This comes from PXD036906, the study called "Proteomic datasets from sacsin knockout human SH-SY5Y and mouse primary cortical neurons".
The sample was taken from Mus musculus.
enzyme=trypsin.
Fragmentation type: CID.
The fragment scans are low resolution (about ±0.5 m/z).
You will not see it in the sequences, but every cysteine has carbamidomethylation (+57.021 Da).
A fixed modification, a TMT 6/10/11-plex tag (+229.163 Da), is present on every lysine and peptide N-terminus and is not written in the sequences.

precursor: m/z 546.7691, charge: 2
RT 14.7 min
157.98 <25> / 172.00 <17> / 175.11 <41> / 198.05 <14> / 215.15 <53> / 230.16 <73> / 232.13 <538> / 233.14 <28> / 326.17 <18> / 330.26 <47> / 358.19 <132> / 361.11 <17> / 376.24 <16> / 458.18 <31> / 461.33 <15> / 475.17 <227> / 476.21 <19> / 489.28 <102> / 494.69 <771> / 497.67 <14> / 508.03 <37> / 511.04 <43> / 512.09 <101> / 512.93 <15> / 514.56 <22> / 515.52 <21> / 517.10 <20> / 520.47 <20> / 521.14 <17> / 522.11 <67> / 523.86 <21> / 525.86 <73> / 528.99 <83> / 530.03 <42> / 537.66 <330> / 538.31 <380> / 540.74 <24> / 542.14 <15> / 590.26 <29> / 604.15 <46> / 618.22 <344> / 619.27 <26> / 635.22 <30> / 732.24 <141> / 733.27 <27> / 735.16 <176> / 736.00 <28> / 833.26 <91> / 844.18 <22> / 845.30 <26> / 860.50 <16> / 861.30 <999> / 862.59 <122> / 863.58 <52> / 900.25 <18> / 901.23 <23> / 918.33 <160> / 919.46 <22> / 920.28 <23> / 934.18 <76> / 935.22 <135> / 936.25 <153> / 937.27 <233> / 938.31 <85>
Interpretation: QMENEGR
Confidence in the match: 99%
Modified residues: only the fixed ones
Theoretical neutral mass: 1091.5232 Da
Precursor error: +0.4 ppm
Share of listed intensity explained: 53%
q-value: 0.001
Protein match: A-kinase anchor protein SPHKAP (Sphkap, Q6NSW3)
Protein positions: 1121-1127
Species: Mus musculus
Neutral mass: 1091.524 Da
Residues the ladder does not order: none
Assignments:
ion	m/z
y1-NH3	157.98
y1	175.11
y2	232.13
a1	330.26
b1	358.19
y3	361.11
y4-NH3	458.18
y4	475.17
y4 isotope	476.21
b2	489.28
precursor-H2O 2+	537.66
a3	590.26
y5	604.15
b3	618.22
b3 isotope	619.27
b4	732.24
b4 isotope	733.27
y6	735.16
y6 isotope	736.00
b5	861.30
b6-NH3	901.23
b6	918.33
b6 isotope	919.46